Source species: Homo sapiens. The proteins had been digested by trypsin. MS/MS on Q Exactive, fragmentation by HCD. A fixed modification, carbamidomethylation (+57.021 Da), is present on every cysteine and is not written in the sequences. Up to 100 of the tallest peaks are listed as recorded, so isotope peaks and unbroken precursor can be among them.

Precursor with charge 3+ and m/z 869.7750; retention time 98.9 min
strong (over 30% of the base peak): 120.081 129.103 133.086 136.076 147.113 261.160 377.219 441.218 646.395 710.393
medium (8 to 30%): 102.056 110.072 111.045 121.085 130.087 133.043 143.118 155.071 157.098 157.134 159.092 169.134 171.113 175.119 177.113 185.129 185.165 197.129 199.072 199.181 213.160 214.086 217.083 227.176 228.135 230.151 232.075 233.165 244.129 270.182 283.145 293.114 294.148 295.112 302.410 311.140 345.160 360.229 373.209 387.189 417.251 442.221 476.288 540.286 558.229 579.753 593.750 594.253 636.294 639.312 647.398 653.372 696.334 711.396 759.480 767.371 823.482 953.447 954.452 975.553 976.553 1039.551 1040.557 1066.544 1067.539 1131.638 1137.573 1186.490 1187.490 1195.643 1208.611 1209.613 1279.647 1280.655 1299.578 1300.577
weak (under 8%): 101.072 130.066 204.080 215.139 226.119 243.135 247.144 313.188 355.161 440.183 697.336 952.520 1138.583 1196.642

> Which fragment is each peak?
Imm-E = 102.056 | Imm-H = 110.072 | Imm-F = 120.081 | Imm-F iso1 = 121.085 | y1-H2O = 129.103 | y1-NH3 = 130.087 | Imm-Y = 136.076 | y1 = 147.113 | GVS-H2O internal = 226.119 | y2-CH4SO = 230.151 | GVS internal = 244.129 | IGV internal = 270.182 | a2 = 283.145 | y2 = 294.148 | b2 = 311.140 | LVF internal = 360.229 | y3-CH4SO = 377.219 | SELG internal = 387.189 | GLVF internal = 417.251 | b3 = 440.183 | y3 = 441.218 | y3 iso1 = 442.221 | y4-CH4SO = 476.288 | y4 = 540.286 | b8++ = 558.229 | b9++ = 593.750 | b9++ iso1 = 594.253 | y6-CH4SO = 646.395 | y6-CH4SO iso1 = 647.398 | y5 = 653.372 | y6 = 710.393 | y6 iso1 = 711.396 | y7-CH4SO = 759.480 | y7 = 823.482 | y8 = 952.520 | y9-CH4SO = 975.553 | y9-CH4SO iso1 = 976.553 | y9 = 1039.551 | y9 iso1 = 1040.557 | y11-CH4SO = 1131.638 | b9 = 1186.490 | b9 iso1 = 1187.490 | y11 = 1195.643 | y11 iso1 = 1196.642 | b10 = 1299.578 | b10 iso1 = 1300.577

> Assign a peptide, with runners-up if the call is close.
FYELYHM(+15.99)DALIGVSELGLVFM(+15.99)K
Reliability: 90%

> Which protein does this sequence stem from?
DNA mismatch repair protein Msh6 (MSH6, P52701), residues 432 to 453.

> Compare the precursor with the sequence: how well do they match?
The theoretical m/z is 869.7673, which gives an error of +8.9 ppm.